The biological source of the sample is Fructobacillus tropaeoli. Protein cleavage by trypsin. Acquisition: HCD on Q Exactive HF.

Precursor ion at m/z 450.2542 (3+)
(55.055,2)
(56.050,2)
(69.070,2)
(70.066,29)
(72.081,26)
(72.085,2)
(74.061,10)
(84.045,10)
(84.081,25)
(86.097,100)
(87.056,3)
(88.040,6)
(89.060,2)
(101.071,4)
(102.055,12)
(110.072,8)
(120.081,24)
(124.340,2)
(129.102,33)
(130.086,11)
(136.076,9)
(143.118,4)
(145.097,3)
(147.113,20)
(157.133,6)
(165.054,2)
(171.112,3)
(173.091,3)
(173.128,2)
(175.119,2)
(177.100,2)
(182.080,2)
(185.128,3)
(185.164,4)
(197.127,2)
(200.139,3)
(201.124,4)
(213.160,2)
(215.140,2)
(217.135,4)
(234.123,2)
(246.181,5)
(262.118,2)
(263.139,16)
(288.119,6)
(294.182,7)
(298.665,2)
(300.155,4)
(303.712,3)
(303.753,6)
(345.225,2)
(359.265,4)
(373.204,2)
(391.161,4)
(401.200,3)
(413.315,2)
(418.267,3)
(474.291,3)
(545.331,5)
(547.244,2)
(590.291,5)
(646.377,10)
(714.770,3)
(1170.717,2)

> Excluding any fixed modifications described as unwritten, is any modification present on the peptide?
None to report.

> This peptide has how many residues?
Residue count: 12.

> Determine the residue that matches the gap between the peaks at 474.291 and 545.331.
The gap amounts to 71.040; the matching residue is alanine (A) at residue mass 71.037.

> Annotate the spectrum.
- imm. V, 72.081
- y1^2, 74.061
- imm. E-18, 84.045
- imm. K-17, 84.081
- imm. L/I, 86.097
- imm. N, 87.056
- imm. D, 88.040
- imm. E, 102.055
- imm. F, 120.081
- y1-18, 129.102
- y1-17, 130.086
- internal-TA-28, 145.097
- y1, 147.113
- internal-TA, 173.091
- internal-LV-28, 185.164
- internal-LT-18, 197.127
- b2, 200.139
- internal-LV, 213.160
- internal-LT, 215.140
- internal-FN-28, 234.123
- y2, 246.181
- internal-FN, 262.118
- internal-TAD, 288.119
- internal-ADL, 300.155
- y3, 359.265
- internal-FNE, 391.161
- internal-LTAD, 401.200
- y4, 474.291
- y5, 545.331
- b5, 590.291
- y6, 646.377

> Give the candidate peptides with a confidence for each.
1. AKFNELTADLVK - 0.99